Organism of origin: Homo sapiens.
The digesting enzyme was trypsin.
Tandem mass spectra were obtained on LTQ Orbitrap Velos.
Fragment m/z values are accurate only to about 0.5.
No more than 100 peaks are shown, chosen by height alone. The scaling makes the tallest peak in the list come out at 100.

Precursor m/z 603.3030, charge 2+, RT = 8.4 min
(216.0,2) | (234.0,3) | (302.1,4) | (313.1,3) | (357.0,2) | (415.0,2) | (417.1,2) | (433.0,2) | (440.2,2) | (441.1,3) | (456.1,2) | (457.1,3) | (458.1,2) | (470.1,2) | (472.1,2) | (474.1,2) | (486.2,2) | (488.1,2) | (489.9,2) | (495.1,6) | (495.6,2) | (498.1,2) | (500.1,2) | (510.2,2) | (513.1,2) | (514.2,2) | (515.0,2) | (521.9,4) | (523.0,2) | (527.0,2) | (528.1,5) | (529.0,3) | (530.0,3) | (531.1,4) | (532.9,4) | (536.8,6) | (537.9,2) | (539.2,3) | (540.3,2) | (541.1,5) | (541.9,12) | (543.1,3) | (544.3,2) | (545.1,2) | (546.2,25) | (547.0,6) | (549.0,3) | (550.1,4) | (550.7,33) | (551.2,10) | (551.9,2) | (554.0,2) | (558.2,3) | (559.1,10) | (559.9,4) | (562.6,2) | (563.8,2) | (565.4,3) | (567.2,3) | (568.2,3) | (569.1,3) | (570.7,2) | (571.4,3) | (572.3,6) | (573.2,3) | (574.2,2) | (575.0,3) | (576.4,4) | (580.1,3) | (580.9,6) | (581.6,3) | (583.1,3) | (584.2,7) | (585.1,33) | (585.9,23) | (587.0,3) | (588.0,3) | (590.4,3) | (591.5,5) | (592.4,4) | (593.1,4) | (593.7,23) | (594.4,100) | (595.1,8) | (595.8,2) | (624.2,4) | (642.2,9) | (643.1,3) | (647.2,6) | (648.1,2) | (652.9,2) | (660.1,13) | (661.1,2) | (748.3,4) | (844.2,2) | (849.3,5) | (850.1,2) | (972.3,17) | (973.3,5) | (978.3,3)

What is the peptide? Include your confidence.
AGVETTTPSKQS - firm

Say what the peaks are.
216.0 → y2-H2O
234.0 → y2
357.0 → b4
440.2 → b5-H2O
541.1 → b6-H2O
541.9 → b11-H2O++
546.2 → y5
547.0 → y5 isotope
550.7 → b11++
559.1 → b6
559.9 → b6 isotope
594.4 → p-H2O++
642.2 → b7-H2O
643.1 → b7-H2O isotope
647.2 → y6
648.1 → y6 isotope
660.1 → b7
661.1 → b7 isotope
748.3 → y7
849.3 → y8
850.1 → y8 isotope
972.3 → b10
973.3 → b10 isotope
978.3 → y9

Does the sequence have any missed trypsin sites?
The sequence shows 1: after K10.

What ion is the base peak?
The peak at m/z 594.4 is the ion p-H2O++, which here means the whole peptide after loss of water.

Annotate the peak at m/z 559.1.
m/z 559.1 is identified as b6, representing the first 6 residues (AGVETT), charge 1+.